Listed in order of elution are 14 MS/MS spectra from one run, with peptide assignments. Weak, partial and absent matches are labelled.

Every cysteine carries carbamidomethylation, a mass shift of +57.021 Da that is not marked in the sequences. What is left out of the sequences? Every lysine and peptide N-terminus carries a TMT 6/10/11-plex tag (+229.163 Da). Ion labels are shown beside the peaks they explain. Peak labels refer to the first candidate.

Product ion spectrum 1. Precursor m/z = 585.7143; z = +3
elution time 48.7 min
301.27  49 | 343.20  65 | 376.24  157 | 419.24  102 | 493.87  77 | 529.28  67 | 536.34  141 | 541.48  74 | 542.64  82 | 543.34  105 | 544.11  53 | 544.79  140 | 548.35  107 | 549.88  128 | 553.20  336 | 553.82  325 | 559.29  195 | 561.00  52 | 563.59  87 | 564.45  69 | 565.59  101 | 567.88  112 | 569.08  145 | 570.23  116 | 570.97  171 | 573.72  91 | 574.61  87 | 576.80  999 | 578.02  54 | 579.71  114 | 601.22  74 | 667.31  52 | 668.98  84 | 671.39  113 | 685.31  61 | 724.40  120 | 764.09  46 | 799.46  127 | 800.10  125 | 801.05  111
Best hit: no peptide assigned

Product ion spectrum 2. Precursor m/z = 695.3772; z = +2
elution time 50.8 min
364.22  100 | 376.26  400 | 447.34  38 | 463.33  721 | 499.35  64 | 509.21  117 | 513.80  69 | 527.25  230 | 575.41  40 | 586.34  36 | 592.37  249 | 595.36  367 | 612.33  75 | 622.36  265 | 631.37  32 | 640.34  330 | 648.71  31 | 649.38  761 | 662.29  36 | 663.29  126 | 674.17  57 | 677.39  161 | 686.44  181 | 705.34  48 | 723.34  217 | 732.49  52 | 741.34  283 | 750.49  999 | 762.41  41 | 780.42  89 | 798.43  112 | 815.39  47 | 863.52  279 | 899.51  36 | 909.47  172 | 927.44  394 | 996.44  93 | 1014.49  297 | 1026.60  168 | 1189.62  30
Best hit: none found

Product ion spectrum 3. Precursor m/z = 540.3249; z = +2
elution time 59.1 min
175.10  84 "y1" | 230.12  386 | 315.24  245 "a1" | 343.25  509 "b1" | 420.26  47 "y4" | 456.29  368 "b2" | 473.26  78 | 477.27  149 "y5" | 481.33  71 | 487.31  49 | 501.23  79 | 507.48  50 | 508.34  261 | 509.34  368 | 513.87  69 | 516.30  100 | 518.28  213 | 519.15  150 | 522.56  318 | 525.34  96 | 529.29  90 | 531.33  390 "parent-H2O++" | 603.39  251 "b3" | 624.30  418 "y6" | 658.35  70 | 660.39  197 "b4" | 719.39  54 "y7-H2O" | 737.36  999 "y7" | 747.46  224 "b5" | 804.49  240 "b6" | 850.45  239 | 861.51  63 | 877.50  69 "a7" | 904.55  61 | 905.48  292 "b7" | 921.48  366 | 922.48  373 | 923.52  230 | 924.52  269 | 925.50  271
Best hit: IIFGSGTR (confidence 99%)
Explained intensity: 51%
Backbone bonds with an ion: 7 of 7
Source protein: T cell receptor alpha joining 3 (TRAJ3, A0A075B6Y3)
Taxon: Homo sapiens
Order taken from the database: none

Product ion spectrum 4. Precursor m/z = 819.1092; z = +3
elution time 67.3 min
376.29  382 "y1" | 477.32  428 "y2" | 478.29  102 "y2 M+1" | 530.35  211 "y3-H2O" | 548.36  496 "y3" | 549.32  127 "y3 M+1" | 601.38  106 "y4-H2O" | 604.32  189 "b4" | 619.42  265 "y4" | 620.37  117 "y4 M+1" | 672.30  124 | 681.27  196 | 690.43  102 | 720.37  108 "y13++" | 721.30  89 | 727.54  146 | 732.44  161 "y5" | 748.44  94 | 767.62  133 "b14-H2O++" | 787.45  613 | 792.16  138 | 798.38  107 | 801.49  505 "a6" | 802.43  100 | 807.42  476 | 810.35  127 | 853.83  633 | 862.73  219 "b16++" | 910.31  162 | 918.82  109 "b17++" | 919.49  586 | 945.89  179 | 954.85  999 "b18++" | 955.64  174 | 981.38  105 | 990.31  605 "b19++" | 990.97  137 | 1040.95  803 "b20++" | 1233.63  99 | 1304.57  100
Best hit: SVSTPQSTGSAATM(+15.99)TALAATK (confidence 90%)
Explained intensity: 57%
Backbone bonds with an ion: 7 of 20
Source protein: Synergin gamma (SYNRG, Q9UMZ2)
Taxon: Homo sapiens
Order taken from the database: S1-T4, P5-T8, G9-A16

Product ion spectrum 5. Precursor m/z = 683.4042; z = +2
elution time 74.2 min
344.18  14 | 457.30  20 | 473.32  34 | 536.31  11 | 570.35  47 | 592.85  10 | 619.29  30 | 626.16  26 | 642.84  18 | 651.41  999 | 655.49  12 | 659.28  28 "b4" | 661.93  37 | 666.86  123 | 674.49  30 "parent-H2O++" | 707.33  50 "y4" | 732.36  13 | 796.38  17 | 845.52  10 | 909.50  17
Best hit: INAMLM(+15.99)AK (confidence 70%); else NLLIM(+15.99)CK (confidence 15%)
The fragments do not clearly separate these candidates.

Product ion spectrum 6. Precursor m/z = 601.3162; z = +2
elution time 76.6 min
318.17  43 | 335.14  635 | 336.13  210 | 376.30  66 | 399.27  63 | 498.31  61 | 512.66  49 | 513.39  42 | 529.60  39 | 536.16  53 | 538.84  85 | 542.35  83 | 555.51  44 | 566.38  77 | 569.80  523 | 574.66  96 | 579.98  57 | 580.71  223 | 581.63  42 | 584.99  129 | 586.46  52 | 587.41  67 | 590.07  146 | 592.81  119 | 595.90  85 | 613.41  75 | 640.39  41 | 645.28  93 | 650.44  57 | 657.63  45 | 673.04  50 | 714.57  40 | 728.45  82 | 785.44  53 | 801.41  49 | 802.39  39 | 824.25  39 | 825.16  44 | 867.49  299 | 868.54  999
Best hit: unidentified

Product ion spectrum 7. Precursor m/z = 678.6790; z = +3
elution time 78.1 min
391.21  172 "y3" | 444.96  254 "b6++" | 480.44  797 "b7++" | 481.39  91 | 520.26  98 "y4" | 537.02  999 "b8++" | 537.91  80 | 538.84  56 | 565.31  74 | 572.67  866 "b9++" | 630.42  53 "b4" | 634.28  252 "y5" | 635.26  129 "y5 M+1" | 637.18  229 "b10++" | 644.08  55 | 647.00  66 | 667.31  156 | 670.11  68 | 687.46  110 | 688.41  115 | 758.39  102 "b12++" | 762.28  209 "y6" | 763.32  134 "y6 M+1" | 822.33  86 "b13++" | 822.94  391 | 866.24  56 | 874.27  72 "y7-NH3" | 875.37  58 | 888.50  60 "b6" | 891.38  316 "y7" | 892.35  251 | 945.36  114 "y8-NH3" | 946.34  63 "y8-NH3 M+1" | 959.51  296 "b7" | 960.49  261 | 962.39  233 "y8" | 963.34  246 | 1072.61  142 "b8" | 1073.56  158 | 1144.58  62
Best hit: SVTLEEAIAEQNESER (confidence 99%)
Explained intensity: 71%
Backbone bonds with an ion: 9 of 15
Source protein: BCL-6 corepressor (BCOR, Q6W2J9)
Taxon: Homo sapiens
Order taken from the database: S1-L4, S14-R16

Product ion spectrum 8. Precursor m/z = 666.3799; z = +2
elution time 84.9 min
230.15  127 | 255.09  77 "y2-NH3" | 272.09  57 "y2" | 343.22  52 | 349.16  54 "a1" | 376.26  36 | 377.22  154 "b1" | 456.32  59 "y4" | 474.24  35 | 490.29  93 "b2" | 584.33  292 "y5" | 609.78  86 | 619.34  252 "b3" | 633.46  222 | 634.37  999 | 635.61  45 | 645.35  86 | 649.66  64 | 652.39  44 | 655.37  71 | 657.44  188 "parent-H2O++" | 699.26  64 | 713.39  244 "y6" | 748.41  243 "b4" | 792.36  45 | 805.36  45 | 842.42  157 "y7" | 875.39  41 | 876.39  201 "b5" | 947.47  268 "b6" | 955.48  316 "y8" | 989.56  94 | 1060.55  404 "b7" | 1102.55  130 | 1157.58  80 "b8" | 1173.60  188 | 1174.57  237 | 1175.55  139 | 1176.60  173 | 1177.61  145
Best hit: FLEEQALPR (confidence 99%)
Explained intensity: 50%
Backbone bonds with an ion: 8 of 8
Source protein: Queuosine-tRNA galactosyltransferase (B3GNTL1, Q67FW5)
Taxon: Homo sapiens
Order taken from the database: none

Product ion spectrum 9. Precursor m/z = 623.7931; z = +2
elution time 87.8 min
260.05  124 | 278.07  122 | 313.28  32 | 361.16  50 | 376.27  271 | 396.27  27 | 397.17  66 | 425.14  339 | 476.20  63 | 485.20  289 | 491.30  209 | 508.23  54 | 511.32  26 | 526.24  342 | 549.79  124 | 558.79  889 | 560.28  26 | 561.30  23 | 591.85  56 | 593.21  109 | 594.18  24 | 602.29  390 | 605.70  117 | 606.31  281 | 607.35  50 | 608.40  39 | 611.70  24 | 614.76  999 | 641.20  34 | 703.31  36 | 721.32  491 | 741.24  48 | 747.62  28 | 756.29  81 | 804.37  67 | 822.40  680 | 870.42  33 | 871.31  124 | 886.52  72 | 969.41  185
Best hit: not identified

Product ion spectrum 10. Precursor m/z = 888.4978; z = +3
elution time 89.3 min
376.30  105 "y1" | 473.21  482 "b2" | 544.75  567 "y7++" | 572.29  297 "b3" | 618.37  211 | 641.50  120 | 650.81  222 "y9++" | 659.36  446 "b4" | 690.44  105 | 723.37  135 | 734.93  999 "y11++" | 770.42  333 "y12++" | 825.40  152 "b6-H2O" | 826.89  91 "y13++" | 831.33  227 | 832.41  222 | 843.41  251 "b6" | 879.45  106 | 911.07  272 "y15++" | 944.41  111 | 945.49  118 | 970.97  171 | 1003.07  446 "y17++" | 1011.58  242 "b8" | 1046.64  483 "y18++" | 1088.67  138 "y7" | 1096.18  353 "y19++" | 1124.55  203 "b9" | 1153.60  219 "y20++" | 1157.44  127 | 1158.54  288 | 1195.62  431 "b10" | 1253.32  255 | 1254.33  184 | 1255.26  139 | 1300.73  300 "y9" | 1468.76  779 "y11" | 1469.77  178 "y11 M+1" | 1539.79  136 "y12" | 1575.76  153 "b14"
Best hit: QDVSPSPALAPAPDSVEQLRK (confidence 99%)
Explained intensity: 77%
Backbone bonds with an ion: 11 of 20
Source protein: DENN domain-containing protein 1A (DENND1A, Q8TEH3)
Taxon: Homo sapiens
Order taken from the database: P5-S6, P7-A8, P11-A12, P13-D14, S15-R20

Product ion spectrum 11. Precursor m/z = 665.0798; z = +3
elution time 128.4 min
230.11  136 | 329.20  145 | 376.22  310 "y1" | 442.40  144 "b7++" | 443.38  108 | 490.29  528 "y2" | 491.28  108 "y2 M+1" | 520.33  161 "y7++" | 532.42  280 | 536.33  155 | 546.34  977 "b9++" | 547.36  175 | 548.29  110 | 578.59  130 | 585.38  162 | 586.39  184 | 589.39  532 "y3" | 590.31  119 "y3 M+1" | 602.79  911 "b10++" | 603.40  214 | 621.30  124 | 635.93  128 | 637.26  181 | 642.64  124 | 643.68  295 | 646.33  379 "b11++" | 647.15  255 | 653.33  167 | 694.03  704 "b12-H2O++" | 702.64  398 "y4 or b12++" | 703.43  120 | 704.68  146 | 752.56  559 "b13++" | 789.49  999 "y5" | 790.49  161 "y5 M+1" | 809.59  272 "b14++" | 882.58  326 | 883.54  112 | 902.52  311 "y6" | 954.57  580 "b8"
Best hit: SITAPLAAHISLVNK (confidence 99%)
Explained intensity: 68%
Backbone bonds with an ion: 8 of 14
Source protein: Gamma-tubulin complex component 6 (TUBGCP6, Q96RT7)
Taxon: Homo sapiens
Order taken from the database: S1-A7

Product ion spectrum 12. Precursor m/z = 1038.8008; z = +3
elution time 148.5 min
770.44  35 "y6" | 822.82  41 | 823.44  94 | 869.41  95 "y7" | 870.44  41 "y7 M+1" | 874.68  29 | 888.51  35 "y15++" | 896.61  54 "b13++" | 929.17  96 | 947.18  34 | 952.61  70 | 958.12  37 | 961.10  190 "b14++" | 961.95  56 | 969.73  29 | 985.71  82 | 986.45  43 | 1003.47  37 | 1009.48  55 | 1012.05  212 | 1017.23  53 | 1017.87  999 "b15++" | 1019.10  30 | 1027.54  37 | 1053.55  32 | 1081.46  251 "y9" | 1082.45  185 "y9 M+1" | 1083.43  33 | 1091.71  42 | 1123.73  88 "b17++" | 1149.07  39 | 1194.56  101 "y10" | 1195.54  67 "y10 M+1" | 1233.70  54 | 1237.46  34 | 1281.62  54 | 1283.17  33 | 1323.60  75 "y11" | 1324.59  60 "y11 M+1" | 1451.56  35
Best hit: EMEQSMNM(+15.99)LNSNHELPDVSEFMTR (confidence 40%); else EMEQSM(+15.99)NMLNSNHELPDVSEFMTR (confidence 30%); else EM(+15.99)EQSMNMLNSNHELPDVSEFMTR (confidence 20%)
The fragments leave the site open.
Source protein: Endoplasmic reticulum membrane protein complex subunit 7 (EMC7, Q9NPA0)
Taxon: Homo sapiens

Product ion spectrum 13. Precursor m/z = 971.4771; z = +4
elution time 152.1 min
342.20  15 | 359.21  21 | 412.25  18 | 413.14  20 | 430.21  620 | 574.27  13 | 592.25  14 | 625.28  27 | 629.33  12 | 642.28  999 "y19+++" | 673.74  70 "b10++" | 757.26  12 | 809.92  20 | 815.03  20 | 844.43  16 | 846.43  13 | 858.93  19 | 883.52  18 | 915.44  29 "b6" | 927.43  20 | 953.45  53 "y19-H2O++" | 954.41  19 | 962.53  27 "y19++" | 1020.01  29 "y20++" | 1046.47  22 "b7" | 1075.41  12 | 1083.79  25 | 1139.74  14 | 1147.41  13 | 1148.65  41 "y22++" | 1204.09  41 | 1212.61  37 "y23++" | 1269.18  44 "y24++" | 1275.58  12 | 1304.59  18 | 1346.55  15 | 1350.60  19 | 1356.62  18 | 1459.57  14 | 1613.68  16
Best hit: QEELDAMTQALQEQDSAFGAVHAQM(+15.99)HAAVGQLGR (confidence 90%)
Explained intensity: 54%
Backbone bonds with an ion: 7 of 33
Source protein: Protein PML (PML, P29590)
Taxon: Homo sapiens
Order taken from the database: Q1-A6, T8-A10, E13-Q14, S16-R34

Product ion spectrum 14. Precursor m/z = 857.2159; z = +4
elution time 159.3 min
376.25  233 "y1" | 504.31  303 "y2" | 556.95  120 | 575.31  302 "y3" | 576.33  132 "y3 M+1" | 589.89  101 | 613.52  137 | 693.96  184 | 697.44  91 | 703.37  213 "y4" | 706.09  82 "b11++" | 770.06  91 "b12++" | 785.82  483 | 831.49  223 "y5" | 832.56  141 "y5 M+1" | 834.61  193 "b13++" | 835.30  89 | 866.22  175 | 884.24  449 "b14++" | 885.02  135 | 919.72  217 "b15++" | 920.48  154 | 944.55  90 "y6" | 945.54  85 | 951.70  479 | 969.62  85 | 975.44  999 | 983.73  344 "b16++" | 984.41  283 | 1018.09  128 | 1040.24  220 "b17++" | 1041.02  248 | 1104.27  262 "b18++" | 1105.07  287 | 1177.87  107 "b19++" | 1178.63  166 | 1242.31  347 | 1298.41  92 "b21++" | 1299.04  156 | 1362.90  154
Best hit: QCAHLLQSGSVQEVAQLQFQLQQAQK (confidence 99%)
Explained intensity: 42%
Backbone bonds with an ion: 15 of 25
Source protein: Centrosomal protein of 152 kDa (CEP152, O94986)
Taxon: Homo sapiens
Order taken from the database: Q1-V11

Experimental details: The specimen is from Homo sapiens. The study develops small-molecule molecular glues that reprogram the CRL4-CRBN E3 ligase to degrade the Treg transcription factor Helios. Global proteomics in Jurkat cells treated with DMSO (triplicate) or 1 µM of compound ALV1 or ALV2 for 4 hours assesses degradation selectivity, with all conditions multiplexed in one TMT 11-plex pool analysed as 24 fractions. Sample conditions: run type: fraction series; strain: Jurkat; material: cells; health: T-cell acute lymphoblastic leukemia cell line; time: 4 hours; tmt channels: vehicle (DMSO) x3, ALV1 1 µM, ALV2 1 µM; fraction: 4. Digestion of the proteins employed trypsin. Mass spectrometer Orbitrap Fusion Lumos, fragmentation CID. Fragment masses are of low resolution, good to about 0.5 m/z.